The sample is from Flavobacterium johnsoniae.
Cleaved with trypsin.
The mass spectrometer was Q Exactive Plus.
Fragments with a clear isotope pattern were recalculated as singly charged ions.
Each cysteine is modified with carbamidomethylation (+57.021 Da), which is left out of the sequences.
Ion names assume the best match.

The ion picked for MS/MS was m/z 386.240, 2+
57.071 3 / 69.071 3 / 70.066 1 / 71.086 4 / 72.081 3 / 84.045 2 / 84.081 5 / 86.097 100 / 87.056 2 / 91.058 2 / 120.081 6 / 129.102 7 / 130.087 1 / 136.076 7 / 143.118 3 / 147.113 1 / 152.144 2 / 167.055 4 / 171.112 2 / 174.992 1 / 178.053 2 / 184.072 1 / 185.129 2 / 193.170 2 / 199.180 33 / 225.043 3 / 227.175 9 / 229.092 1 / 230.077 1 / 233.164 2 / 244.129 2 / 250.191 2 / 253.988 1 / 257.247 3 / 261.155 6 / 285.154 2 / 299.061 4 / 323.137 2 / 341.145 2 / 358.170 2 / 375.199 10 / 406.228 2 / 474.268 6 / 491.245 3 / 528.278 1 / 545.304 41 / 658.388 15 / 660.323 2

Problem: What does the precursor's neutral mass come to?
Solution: Using (m/z − 1.00728) × 2, the mass is 770.465 Da.

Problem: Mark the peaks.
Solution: y1 (147.11) | y2 (261.16) | y3 (375.20) | y4 (474.27) | y5 (545.30) | y6 (658.39) | b2 (227.18) | y1-H2O (129.10) | y1-NH3 (130.09) | y2-NH3 (244.13) | y3-NH3 (358.17) | y5-NH3 (528.28) | a2 (199.18) | internal-AV-CO (143.12) | internal-AV (171.11) | internal-LA (185.13) | internal-NN (229.09) | internal-AVN (285.15) | imm(V) (72.08) | imm(K-NH3) (84.08) | imm(L/I) (86.10) | imm(N) (87.06)

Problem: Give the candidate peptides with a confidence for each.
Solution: ILAVNNK [very high]